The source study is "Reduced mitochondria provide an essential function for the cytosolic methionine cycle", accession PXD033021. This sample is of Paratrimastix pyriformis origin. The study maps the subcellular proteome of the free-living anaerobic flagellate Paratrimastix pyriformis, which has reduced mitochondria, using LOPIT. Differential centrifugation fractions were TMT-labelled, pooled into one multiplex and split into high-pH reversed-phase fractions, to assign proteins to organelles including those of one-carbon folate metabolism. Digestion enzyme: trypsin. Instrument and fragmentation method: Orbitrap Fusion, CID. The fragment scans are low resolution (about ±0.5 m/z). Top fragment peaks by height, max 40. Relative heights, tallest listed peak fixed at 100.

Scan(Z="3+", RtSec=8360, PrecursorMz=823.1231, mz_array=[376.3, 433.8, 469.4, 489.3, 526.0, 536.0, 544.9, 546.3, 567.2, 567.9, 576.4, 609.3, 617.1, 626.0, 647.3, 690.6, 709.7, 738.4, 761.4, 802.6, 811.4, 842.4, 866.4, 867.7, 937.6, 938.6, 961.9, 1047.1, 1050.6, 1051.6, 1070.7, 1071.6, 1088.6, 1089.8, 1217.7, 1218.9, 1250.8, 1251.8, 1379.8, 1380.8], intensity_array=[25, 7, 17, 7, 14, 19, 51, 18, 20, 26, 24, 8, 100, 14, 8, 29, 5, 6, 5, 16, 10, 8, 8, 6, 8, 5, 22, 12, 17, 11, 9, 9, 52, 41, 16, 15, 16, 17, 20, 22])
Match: (+229.16)-DFFVQALTVEPETNTGIK(+229.16)
Confidence: 99%
Mods: a TMT 6/10/11-plex tag on the N-terminus and a TMT 6/10/11-plex tag on K18
Share of listed intensity explained: 79%
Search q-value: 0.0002
Source protein: Vacuolar protein sorting 26 (Vps26) (PAPYR_9105, A0ABQ8U997)
Protein's organism: Paratrimastix pyriformis
Observed mass: 2466.347 Da
Residues the ladder does not order: D1-V4, P11-T13
Explained peaks: 376.3 y1 | 433.8 b5^2 | 469.4 b6^2 | 489.3 y2 | 526.0 b7^2 | 544.9 y8^2 | 546.3 y3 | 576.4 b8^2 | 609.3 y9^2 | 617.1 b9-18^2 | 626.0 b9^2 | 647.3 y4 | 690.6 b10^2 | 709.7 y11^2 | 738.4 b4 | 761.4 y5 | 866.4 b5 | 937.6 b6 | 938.6 b6 isotope | 961.9 b15^2 | 1050.6 b7 | 1051.6 b7 isotope | 1070.7 y8-18 | 1071.6 y8-17 | 1088.6 y8 | 1089.8 y8 isotope | 1217.7 y9 | 1218.9 y9 isotope | 1250.8 b9 | 1379.8 b10